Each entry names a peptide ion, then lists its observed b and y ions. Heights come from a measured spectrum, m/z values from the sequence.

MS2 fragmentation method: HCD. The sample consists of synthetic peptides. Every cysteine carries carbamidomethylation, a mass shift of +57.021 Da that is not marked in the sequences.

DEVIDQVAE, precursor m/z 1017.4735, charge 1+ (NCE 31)
[148.06,3][y1] [245.08,58][b2] [318.17,4][y3] [344.15,100][b3] [457.23,26][b4] [572.26,12][b5] [700.31,14][b6] [799.38,18][b7]

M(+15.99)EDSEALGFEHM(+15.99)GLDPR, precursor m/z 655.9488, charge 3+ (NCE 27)
[175.12,3][y1] [272.17,100][y2] [277.09,8][b2] [392.11,6][b3] [479.14,3][b4] [557.30,2][y5] [587.77,5][y10++] [608.19,2][b5] [679.22,3][b6] [679.83,3][y12++]
[744.35,2][y13++] [787.87,4][y14++] [792.31,2][b7] [841.40,1][y7] [845.38,7][y15++] [847.84,7][b15++] [909.90,1][y16++]

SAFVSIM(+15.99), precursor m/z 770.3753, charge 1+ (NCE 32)
[159.08,5][b2] [166.05,100][y1] [279.14,41][y2] [306.14,70][b3] [366.17,20][y3] [405.21,12][b4] [465.24,9][y4] [492.25,7][b5]

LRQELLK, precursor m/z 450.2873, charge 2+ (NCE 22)
[147.11,50][y1] [260.20,14][y2] [270.19,2][b2] [320.69,8][b5++] [373.28,12][y3] [377.23,3][b6++] [393.75,2][y6++] [527.29,26][b4] [630.38,5][y5] [640.38,51][b5]
[753.46,100][b6]

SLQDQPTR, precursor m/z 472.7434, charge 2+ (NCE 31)
[175.12,18][y1] [201.12,30][b2] [276.17,6][y2] [329.18,6][b3] [372.69,7][y6++] [373.22,74][y3] [429.23,1][y7++] [444.21,2][b4] [501.28,63][y4] [616.30,83][y5]
[744.36,100][y6]

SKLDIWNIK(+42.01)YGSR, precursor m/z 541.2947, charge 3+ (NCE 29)
[175.12,5][y1] [216.13,8][b2] [241.62,5][y4++] [262.15,3][y2] [319.17,32][y3] [326.67,10][y5++] [329.22,3][b3] [372.21,4][b6++] [383.22,11][y6++] [429.23,4][b7++]
[444.25,8][b4] [482.24,100][y4] [533.28,3][y8++] [557.33,21][b5] [570.82,2][b9++] [652.34,80][y5] [743.41,11][b6] [765.43,25][y6] [857.45,25][b7] [879.47,15][y7]
[970.54,23][b8] [1065.55,2][y8] [1140.64,4][b9]

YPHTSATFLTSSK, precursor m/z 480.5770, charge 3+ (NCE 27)
[147.11,6][y1] [211.62,2][y4++] [234.14,15][y2] [261.12,4][b2] [268.16,7][y5++] [293.63,2][b5++] [321.18,28][y3] [329.15,1][b6++] [341.69,8][y6++] [379.68,4][b7++]
[392.22,3][y7++] [398.18,5][b3] [422.22,100][y4] [453.21,1][b8++] [499.23,3][b4] [535.31,80][y5] [586.26,3][b5] [590.30,2][y11++] [638.83,5][y12++] [657.30,17][b6]
[682.38,39][y6] [758.35,25][b7] [783.42,9][y7] [854.46,2][y8] [905.42,21][b8] [1018.50,1][b9] [1042.54,1][y10]

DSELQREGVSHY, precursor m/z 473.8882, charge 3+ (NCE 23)
[182.08,3][y1] [203.07,26][b2] [319.14,3][y2] [332.11,13][b3] [365.18,2][b6++] [406.17,7][y3] [424.21,23][y7++] [429.70,2][b7++] [445.19,3][b4] [488.24,57][y8++]
[505.24,3][y4] [544.78,100][y9++] [562.26,8][y5] [609.30,97][y10++] [652.82,10][y11++] [691.30,2][y6]

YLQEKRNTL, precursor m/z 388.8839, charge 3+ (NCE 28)
[132.10,4][y1] [233.15,2][y2] [277.15,4][b2] [316.20,2][y5++] [380.72,6][y6++] [444.75,36][y7++] [501.29,100][y8++] [503.29,7][y4] [517.27,2][b8++] [631.39,10][y5]
[760.43,27][y6] [888.49,5][y7]

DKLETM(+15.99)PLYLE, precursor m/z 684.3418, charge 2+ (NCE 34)
[148.06,74][y1] [244.13,9][b2] [261.14,100][y2] [357.21,6][b3] [367.67,28][b6++] [416.20,16][b7++] [424.21,10][y3] [472.74,9][b8++] [486.26,10][b4] [537.29,2][y4]
[554.27,2][b9++] [587.30,9][b5] [634.34,21][y5] [734.34,74][b6] [831.39,5][b7] [944.48,34][b8] [1107.54,22][b9] [1220.62,2][b10]

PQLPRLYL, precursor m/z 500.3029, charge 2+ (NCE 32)
[132.10,5][y1] [226.12,77][b2] [295.17,3][y2] [296.68,4][b5++] [339.20,13][b3] [353.22,3][b6++] [434.76,4][b7++] [564.35,4][y4] [592.36,3][b5] [661.40,100][y5]
[705.44,3][b6] [774.49,99][y6] [868.50,5][b7] [902.55,70][y7]